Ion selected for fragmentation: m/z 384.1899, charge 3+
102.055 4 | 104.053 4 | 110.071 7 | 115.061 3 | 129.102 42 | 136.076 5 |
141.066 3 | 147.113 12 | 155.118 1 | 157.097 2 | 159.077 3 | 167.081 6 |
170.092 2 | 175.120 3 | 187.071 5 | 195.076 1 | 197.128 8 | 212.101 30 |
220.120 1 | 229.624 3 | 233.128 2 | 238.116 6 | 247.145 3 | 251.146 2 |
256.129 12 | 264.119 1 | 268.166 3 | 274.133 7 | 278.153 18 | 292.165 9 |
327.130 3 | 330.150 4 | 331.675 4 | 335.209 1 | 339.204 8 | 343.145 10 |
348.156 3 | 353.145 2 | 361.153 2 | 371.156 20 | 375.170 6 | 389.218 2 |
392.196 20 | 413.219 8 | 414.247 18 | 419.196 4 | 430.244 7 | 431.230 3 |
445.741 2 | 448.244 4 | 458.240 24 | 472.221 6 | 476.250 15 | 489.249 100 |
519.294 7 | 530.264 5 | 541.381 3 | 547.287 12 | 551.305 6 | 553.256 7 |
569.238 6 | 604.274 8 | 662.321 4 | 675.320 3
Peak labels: {"imm. M": 104.053, "y1-H2O": 129.102, "imm. Y": 136.076, "internal-SA-H2O": 141.066, "y1": 147.113, "internal-SA": 159.077, "internal-AD": 187.071, "internal-PN": 212.101, "b4-H2O²⁺": 229.624, "internal-PSA": 256.129, "y2": 278.153, "b2": 292.165, "internal-DPN": 327.130, "internal-PNM": 343.145, "internal-YPS": 348.156, "internal-PSAD": 371.156, "y3-NH3": 375.170, "b3": 389.218, "y3": 392.196, "internal-YPSA": 419.196, "b4-H2O": 458.240, "y4-NH3": 472.221, "b4": 476.250, "y4": 489.249, "a5": 519.294, "b5-NH3": 530.264, "b5": 547.287, "y5": 604.274}
ID: KYPSADPNMK
Assignment confidence: 99%
Runners-up: none close
Theoretical neutral mass: 1149.5488 Da; Precursor mass error: -0.8 ppm; Intensity explained: 72%; Stretches of unproven order: K1-Y2

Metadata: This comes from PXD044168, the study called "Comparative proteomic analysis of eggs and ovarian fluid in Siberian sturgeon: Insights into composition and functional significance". The biological source of the sample is Acipenser baerii. Egg proteins extracted in urea/CHAPS lysis buffer; FASP digestion with TCEP/MMTS and trypsin; Evosep One 88 min gradient on C18 AQ column; Orbitrap Exploris 480 data-dependent acquisition, top 40, HCD NCE 30%. enzyme=trypsin. Measurements were performed with Orbitrap Exploris 480 as the instrument.